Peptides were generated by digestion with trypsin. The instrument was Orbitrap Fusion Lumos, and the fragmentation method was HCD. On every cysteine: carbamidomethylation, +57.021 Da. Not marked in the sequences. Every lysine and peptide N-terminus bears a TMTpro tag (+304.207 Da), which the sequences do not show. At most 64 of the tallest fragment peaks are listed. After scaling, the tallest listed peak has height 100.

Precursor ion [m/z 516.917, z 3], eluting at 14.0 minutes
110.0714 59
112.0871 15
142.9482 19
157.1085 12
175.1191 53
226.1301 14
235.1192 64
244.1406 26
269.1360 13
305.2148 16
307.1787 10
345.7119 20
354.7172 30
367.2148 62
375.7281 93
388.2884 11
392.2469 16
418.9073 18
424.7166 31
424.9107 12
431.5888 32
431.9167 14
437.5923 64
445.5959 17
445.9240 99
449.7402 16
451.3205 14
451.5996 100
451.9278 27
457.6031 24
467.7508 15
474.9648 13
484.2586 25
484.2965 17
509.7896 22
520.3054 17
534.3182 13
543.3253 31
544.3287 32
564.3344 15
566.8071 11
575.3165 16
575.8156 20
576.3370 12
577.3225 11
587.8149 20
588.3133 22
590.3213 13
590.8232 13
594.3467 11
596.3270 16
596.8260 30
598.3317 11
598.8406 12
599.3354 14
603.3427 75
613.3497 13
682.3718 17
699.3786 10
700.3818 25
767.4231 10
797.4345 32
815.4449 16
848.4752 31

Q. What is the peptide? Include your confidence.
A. SQT[Phospho]PPRRS[Phospho]R [99%]

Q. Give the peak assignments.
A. y1 175.1191 | y6++ 424.7166 | b1 392.2469 | b2 520.3054 | y1-H2O 157.1085 | y2-H3PO4 244.1406 | y6-H3PO4++ 375.7281 | b3-H3PO4 603.3427 | b4-H3PO4 700.3818 | b5-H3PO4 797.4345 | prec-H3PO4+++ 484.2586 | imm. R-NH3 112.0871 | intact tag 305.2148